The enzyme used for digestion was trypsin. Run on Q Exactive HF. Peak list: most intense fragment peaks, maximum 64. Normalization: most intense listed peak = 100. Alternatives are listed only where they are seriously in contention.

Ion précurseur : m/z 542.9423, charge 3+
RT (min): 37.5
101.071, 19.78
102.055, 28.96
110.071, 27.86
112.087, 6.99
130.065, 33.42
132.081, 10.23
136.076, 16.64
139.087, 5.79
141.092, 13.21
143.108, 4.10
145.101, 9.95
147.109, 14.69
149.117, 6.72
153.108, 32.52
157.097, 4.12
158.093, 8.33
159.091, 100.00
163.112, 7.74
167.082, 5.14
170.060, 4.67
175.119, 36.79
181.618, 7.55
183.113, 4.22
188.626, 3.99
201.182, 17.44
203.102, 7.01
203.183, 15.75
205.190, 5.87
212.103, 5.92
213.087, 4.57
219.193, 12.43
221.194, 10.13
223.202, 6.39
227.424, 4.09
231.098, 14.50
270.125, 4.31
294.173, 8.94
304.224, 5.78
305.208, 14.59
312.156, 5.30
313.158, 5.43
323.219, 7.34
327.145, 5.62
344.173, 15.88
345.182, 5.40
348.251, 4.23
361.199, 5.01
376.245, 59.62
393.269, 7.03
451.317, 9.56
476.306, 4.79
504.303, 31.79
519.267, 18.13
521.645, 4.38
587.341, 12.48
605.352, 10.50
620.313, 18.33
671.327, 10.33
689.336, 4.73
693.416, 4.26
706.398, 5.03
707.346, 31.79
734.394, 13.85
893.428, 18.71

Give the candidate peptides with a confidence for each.
(itraq8)-AQTEWSTGTWR (prob. 0.99)

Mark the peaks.
| m/z | ion |
|---|---|
| 101.071 | imm. Q |
| 102.055 | imm. E |
| 112.087 | imm. R-NH3 |
| 158.093 | y1-NH3 |
| 159.091 | imm. W |
| 175.119 | y1 |
| 203.102 | int TE-CO |
| 213.087 | int TE-H2O |
| 231.098 | int TE |
| 344.173 | y2-NH3 |
| 348.251 | a1 |
| 361.199 | y2 |
| 376.245 | b1 |
| 476.306 | a2 |
| 504.303 | b2 |
| 519.267 | y4 |
| 587.341 | b3-H2O |
| 605.352 | b3 |
| 620.313 | y5 |
| 689.336 | y6-H2O |
| 706.398 | a4 |
| 707.346 | y6 |
| 734.394 | b4 |
| 893.428 | y7 |